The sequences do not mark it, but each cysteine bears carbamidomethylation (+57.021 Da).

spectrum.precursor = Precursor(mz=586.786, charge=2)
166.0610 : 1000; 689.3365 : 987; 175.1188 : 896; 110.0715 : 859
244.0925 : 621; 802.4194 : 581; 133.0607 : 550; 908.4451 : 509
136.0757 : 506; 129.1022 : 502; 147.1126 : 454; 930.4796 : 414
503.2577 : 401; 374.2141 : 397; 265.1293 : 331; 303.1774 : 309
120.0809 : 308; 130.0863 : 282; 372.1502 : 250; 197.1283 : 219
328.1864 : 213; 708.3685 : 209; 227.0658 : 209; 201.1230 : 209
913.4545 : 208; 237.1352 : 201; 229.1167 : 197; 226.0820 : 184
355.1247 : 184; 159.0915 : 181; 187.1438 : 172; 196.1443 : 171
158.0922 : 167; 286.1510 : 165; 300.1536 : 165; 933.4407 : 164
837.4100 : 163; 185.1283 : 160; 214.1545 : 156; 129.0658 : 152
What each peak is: 175.1188: y1 +R, 303.1774: y2 +Q, 708.3685: y5 +YIE, 837.4100: y6 +E, 908.4451: y7 +A, 166.0610: b1 +[Formyl]-H, 265.1293: b2 +V, 158.0922: y1-NH3, 286.1510: y2-NH3, 237.1352: a2, 300.1536: internal VAE, 110.0715: immonium H, 136.0757: immonium Y
Match: [Formyl]-HVAEYIEQR
Match confidence: leaning
Precursor neutral mass: 1171.557 Da

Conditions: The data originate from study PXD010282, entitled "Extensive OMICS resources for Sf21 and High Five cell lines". The study's record names Spodoptera frugiperda and Trichoplusia ni. Sample details: strain: Sf21; material: cells; extract: tryptic peptides, high pH reversed-phase prefractionated; method: MaxQuant Andromeda peak list, HCD FTMS. The digest was prepared with trypsin. These are deconvoluted peaks, so an ion of higher charge, the precursor included, can appear at its 1+ m/z.